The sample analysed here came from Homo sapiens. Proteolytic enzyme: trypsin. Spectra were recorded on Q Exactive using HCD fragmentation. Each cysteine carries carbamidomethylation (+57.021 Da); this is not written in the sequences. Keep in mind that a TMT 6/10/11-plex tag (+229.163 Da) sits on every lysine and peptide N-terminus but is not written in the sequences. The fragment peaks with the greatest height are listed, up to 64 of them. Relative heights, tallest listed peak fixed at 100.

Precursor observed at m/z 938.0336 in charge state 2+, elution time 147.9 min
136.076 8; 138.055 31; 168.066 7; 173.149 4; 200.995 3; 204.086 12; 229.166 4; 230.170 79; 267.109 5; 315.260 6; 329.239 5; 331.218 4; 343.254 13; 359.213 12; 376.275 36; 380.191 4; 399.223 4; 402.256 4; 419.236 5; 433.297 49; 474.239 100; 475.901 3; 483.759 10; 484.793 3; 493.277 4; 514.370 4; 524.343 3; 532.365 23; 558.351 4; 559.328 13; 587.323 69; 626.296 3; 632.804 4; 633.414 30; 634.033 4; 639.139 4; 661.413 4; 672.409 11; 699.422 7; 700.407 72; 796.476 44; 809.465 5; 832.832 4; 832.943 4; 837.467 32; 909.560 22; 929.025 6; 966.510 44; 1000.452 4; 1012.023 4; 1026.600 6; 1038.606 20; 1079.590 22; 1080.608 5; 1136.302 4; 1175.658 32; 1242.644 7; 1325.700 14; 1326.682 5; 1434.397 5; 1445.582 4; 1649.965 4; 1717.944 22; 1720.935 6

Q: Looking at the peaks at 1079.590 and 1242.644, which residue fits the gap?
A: With a residue mass of 163.063, tyrosine (Y) matches the gap of 163.054.

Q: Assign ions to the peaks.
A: 136.076 immonium Y, 230.170 whole tag, 267.109 int. HE, 331.218 a1, 359.213 b1, 376.275 y1, 380.191 int. IHE, 433.297 y2, 474.239 b2, 483.759 b6^2, 493.277 int. LIHE, 532.365 y3, 559.328 a3, 587.323 b3, 633.414 y4, 672.409 a4, 700.407 b4, 796.476 y5, 837.467 b5, 909.560 y6, 929.025 parent-18^2, 966.510 b6, 1038.606 y7, 1079.590 b7, 1175.658 y8, 1242.644 b8, 1325.700 b9-18

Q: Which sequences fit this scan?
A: {"EDLIHEIYTVGK": "confident"}

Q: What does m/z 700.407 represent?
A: The signal at m/z 700.407 corresponds to b4, namely the first 4 residues (EDLI), charge 1+.

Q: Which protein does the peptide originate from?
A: Large ribosomal subunit protein uL30 (RPL7, P18124), residues 188 to 199.